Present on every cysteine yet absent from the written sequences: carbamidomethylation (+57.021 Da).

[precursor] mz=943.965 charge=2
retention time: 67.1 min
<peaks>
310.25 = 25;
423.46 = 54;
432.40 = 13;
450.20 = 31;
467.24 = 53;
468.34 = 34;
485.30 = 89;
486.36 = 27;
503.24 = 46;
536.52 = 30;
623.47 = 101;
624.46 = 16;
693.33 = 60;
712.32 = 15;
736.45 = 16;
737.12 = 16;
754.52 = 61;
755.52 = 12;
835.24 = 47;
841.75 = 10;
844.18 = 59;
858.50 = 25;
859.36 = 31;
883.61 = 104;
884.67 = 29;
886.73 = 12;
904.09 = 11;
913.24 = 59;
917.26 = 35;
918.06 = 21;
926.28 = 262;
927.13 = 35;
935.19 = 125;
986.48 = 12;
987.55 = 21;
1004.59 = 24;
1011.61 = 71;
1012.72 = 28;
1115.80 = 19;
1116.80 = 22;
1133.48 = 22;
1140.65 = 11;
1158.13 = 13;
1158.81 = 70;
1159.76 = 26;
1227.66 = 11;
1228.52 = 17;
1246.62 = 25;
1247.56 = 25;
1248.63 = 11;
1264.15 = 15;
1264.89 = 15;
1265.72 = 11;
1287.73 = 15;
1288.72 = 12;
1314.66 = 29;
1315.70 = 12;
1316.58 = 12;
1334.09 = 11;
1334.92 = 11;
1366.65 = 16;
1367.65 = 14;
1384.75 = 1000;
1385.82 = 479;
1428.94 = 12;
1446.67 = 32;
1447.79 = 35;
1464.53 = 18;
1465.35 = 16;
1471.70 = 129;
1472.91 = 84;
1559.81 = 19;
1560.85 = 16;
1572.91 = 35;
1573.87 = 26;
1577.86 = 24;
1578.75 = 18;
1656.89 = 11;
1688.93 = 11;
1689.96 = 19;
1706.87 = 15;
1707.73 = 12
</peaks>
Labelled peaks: 310.25 y2 +ER[+6.0201], 423.46 y3 +L, 536.52 y4 +L, 623.47 y5 +S, 754.52 y6 +M, 883.61 y7 +E, 1011.61 y8 +Q, 1158.81 y9 +F, 1384.75 y11 +PE, 1471.70 y12 +S, 1572.91 y13 +T, 844.18 y14++ +N, 503.24 b5, 1004.59 b9, 1133.48 b10 +E, 1577.86 b14, 485.30 b5-H2O, 858.50 b8-H2O, 859.36 b8-NH3, 987.55 b9-NH3, 1246.62 b11-H2O, 1247.56 b11-NH3, 1446.67 b13-H2O, 1447.79 b13-NH3, 935.19 p-H2O++, 624.46 y5 iso1, 755.52 y6 iso1, 884.67 y7 iso1, 1012.72 y8 iso1, 1159.76 y9 iso1, 1248.63 b11-NH3 iso1, 1385.82 y11 iso1, 1573.87 y13 iso1, 1578.75 b14 iso1
Assignment: LSNTSPEFQEMSLLER[+6.0201]
Probability correct: 99%
Modified residues: a heavy SILAC label on R16; Calculated mass: 1885.9187 Da; Matched intensity: 70%; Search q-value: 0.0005; Protein: Phosphatidylinositol-3-phosphatase SAC1 (Sacm1l, Q9EP69); Residues: 146-161; Species: Mus musculus; Measured neutral mass: 1885.915 Da; Order not fixed by the main ion series: L1-S2, P6-E7, E15-R16

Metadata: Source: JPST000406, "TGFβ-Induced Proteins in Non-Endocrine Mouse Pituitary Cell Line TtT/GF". Sample source (organism): Mus musculus. Experimental condition: strain: TtT/GF; material: cultured cells; silac mix: vehicle (light) and SB431542 TGFβ receptor I inhibitor (heavy); fraction: fraction 4. Protease used: trypsin. The mass spectrometer was LTQ Orbitrap. Fragment tolerance: 0.5 m/z.